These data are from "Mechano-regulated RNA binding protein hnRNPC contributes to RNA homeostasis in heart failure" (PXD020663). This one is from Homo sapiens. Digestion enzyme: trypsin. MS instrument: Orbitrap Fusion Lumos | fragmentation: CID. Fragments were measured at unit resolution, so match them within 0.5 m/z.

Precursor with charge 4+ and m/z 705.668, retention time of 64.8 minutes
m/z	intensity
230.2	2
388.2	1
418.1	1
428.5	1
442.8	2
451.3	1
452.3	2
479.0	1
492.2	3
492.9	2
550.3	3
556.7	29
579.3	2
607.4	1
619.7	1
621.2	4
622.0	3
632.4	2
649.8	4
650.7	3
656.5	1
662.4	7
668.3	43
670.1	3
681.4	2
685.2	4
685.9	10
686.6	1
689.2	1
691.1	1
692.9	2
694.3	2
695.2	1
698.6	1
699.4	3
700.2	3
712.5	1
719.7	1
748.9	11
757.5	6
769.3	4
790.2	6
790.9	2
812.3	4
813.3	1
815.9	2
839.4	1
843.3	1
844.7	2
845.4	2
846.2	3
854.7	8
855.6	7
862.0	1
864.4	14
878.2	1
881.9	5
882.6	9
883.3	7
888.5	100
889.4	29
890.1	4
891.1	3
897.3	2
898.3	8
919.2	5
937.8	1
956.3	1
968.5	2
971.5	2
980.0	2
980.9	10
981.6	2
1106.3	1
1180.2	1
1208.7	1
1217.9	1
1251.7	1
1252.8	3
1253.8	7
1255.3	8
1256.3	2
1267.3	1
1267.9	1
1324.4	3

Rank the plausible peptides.
[+304.2071]-FK[+304.2071]VEEGVVPDK[+304.2071]EYVLR
Match confidence: almost certain, 99%

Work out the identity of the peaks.
442.8 = b2++, 550.3 = y4, 556.7 = y6++ or b4++, 699.4 = b7++, 748.9 = b8++, 854.7 = y12++, 882.6 = b15+++, 919.2 = y13++

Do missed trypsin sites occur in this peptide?
The number of missed sites is 2: after K2 and K11.

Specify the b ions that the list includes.
b2, b7, b8 and b15.